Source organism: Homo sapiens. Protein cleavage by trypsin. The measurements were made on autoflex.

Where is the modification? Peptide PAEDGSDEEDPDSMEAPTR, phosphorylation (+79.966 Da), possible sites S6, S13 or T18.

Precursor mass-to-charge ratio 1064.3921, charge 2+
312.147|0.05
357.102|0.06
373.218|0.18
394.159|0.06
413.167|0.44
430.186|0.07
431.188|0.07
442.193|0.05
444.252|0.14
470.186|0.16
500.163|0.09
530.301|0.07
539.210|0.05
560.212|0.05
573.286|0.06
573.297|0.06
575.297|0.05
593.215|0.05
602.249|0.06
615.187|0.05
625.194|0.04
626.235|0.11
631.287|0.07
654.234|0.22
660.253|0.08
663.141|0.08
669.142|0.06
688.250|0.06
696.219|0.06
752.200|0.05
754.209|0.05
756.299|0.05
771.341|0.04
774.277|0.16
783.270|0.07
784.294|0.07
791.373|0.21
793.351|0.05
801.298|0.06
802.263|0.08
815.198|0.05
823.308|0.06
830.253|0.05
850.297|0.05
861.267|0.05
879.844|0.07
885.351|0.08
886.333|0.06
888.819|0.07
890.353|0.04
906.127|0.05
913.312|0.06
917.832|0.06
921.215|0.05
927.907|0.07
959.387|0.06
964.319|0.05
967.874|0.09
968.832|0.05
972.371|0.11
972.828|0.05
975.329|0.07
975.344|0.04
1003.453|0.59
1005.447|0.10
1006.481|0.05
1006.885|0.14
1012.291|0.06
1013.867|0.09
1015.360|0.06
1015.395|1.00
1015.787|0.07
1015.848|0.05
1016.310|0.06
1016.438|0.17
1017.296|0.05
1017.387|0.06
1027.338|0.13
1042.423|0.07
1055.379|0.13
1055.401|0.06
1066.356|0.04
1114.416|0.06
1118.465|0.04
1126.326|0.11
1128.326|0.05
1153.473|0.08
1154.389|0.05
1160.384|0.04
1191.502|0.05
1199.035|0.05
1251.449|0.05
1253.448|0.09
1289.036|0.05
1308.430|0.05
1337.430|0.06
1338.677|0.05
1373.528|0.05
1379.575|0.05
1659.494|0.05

There is a fit between y7 at 791.373, y9 at 1003.453 and b12 at 1337.430 and S6, and none between y7 at 791.373, y9 at 1003.453 and b12 at 1337.430 and S13. y3 at 373.218, y7 at 791.373 and y9 at 1003.453 will fit S6 but will not fit T18. The modified residue is S6: PAEDGS[Phospho]DEEDPDSMEAPTR.

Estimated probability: 0.99
Peak identities:
373.22	y3
413.17	b4
442.19	a5
444.25	y4
470.19	b5
539.21	b6-H3PO4
573.30	y5
654.23	b7-H3PO4
752.20	b7
783.27	b8-H3PO4
791.37	y7
1003.45	y9
1015.40	precursor-H3PO4++
1015.85	y18++
1027.34	b10-H3PO4
1055.38	precursor-H2O++
1118.47	y10
1337.43	b12